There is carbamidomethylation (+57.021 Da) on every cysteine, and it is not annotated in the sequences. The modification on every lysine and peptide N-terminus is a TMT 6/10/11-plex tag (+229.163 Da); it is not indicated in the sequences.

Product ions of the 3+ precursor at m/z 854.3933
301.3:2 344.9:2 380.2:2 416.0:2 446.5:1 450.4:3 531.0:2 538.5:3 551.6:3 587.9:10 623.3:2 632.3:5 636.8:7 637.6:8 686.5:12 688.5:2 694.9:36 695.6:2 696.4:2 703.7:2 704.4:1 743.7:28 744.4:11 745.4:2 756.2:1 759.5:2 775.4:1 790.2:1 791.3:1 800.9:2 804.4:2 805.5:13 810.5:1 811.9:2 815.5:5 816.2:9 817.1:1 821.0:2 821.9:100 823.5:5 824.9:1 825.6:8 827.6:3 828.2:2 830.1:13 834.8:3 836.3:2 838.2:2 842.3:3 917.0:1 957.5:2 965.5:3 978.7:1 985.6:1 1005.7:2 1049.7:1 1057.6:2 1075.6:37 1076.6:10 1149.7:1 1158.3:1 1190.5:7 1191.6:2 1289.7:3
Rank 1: ALHHAAS(ph)CDVDPSSGDSVSLAR (confidence 99%)
PTMs: phosphorylation on S7
Molecular formula: C99[13C]4H167N31[15N]O40PS
Mass error: +0.0 ppm
Share of listed intensity explained: 67%
Bond coverage: 7 of 21
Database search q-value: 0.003
Protein's organism: Mus musculus
Cleavage: one end was not made by the enzyme
Order taken from the database: A1-H4, S7-D9, P12-D16, S17-R22
Assignments: 380.2 b5²⁺; 416.0 b6²⁺; 450.4 b7-H3PO4²⁺; 538.5 y11²⁺; 587.9 b9-H3PO4²⁺; 632.3 y6; 637.6 b10-H3PO4²⁺; 686.5 b10²⁺; 688.5 b4; 694.9 b11-H3PO4²⁺; 743.7 b11²⁺ or b12-H3PO4²⁺; 821.9 p-H3PO4³⁺; 965.5 b16²⁺; 1075.6 y11; 1076.6 y11 13C; 1190.5 y12; 1191.6 y12 13C; 1289.7 y13

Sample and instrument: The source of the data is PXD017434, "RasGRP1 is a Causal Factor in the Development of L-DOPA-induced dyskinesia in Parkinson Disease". The sample comes from Mus musculus. Recorded for this sample: material: striatum; treatment: L-DOPA; extract: phosphopeptide enrichment (Fe-NTA). Proteins were digested with trypsin. How were the spectra acquired? On Orbitrap Fusion, using CID. Expect fragment mass errors of up to 0.5 m/z.